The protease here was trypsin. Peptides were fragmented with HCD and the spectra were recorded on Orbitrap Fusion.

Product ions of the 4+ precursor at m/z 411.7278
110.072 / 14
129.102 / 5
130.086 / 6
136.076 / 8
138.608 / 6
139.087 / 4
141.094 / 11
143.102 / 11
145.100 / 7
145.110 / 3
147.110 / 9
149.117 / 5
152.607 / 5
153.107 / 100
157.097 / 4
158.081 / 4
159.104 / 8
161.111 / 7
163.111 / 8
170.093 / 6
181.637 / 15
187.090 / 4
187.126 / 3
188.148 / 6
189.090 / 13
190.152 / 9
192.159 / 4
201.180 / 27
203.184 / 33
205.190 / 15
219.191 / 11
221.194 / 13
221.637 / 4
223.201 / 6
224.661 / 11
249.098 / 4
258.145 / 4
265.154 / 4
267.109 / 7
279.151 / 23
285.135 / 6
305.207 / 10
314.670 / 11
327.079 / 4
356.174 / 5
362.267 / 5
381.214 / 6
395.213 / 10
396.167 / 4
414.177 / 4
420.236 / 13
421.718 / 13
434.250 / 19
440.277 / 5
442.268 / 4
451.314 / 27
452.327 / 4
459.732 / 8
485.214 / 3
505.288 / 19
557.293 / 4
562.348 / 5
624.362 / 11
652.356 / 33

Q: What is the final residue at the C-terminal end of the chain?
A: That is lysine (K).

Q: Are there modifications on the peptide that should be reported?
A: Yes: an iTRAQ 8-plex tag on the N-terminus and an iTRAQ 8-plex tag on K8.

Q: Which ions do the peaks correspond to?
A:
- 110.072: immonium H
- 395.213: b4++
- 414.177: int. FHE
- 434.250: b1
- 451.314: y1
- 459.732: b5++
- 485.214: int. AFHE
- 505.288: b2
- 562.348: y2-NH3
- 624.362: a3
- 652.356: b3

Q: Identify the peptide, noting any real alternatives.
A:
* (+304.21)-EAFHEFQK(+304.21)	0.99